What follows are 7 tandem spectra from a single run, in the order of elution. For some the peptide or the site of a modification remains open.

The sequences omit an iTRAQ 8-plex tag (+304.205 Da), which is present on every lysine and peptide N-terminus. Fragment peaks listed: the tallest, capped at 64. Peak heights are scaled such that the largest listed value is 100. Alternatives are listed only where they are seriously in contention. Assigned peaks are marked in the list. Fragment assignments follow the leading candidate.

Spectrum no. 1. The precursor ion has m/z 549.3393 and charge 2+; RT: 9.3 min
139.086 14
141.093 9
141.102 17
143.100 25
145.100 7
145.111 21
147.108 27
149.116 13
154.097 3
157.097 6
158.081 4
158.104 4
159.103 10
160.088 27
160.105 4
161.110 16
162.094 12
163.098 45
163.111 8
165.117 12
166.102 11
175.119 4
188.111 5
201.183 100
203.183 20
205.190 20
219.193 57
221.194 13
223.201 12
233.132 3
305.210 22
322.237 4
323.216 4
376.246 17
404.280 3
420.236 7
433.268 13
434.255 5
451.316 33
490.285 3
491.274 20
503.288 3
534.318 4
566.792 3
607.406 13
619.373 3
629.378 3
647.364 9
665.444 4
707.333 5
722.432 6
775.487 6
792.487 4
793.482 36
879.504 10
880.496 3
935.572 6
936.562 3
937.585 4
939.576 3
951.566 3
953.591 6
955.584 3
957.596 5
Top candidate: no confident match

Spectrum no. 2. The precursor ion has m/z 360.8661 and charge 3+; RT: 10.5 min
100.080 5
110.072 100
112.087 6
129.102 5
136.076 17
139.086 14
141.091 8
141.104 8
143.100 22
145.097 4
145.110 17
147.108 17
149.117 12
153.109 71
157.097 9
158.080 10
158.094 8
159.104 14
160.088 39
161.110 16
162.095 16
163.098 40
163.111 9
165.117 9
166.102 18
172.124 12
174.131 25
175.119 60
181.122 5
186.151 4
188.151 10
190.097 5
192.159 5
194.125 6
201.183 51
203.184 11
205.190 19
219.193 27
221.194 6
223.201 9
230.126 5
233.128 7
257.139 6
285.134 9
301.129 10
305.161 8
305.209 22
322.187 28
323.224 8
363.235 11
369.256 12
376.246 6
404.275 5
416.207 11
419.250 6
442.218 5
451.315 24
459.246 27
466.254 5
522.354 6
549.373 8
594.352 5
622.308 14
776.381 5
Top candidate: no confident match

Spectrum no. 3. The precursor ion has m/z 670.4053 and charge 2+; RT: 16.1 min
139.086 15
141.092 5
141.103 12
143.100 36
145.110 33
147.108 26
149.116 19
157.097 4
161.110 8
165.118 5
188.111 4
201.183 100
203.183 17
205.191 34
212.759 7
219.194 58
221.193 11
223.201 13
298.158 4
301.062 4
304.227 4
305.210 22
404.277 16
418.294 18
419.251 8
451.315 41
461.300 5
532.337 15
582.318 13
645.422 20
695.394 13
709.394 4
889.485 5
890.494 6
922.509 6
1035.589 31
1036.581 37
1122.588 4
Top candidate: not identified

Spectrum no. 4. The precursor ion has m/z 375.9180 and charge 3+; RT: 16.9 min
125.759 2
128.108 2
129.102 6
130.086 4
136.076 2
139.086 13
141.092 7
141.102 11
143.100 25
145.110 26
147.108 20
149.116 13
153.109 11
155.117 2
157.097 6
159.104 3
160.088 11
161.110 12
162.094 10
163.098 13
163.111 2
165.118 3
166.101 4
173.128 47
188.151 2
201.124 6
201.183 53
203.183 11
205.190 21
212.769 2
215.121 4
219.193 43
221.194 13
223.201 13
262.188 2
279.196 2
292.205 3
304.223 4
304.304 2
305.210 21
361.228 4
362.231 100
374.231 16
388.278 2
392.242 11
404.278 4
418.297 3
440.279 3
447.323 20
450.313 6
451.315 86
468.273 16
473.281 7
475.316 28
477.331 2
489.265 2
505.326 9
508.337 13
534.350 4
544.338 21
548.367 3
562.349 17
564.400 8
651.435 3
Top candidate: not identified

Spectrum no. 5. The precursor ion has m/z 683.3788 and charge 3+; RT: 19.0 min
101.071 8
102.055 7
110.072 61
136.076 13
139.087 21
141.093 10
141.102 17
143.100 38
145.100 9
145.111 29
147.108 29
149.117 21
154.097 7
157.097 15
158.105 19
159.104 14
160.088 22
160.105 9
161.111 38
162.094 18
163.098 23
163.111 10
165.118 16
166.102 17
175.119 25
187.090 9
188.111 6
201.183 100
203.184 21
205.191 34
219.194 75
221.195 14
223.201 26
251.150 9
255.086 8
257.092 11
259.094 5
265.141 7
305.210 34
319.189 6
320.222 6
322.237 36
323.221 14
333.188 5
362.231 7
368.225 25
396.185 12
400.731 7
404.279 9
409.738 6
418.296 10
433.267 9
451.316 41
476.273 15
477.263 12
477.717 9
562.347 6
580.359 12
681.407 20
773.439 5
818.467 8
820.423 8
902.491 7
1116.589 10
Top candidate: unidentified

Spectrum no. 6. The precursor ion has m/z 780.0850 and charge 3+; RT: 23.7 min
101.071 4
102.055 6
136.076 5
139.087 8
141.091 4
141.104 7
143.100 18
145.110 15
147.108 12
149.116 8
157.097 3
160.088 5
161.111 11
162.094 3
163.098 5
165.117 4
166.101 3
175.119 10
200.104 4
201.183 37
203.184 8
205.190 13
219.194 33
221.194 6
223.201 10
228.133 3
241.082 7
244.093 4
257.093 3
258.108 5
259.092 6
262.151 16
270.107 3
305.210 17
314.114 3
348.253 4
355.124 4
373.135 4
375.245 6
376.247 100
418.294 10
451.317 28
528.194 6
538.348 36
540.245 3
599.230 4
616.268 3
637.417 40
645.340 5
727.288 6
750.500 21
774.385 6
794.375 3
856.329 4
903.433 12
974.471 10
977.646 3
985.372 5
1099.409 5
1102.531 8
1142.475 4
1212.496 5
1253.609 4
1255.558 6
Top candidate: none found

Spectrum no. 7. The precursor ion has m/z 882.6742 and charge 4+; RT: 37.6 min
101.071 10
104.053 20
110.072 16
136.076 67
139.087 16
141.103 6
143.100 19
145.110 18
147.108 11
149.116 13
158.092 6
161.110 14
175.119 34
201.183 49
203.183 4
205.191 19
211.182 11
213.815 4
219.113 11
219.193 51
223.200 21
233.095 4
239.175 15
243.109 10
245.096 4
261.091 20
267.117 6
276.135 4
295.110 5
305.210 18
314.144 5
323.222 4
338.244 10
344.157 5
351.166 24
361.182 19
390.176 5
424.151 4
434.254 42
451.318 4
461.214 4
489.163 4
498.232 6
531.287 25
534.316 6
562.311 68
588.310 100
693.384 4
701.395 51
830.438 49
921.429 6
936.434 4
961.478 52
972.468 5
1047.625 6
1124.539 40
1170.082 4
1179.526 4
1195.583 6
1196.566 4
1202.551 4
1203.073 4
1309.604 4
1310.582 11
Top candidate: unknown

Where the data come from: The specimen is from Acanthochromis polyacanthus. The sample: material: whole brain; time: juvenile, 5 weeks old; extract: protein, tryptic peptides, SCX fractionated; mixed channels: control and elevated CO2 (short-term, long-term, inter-generational) for sensitive and tolerant parental phenotypes. Enzymatic digestion was performed using trypsin. The instrument in this experiment was Q Exactive HF.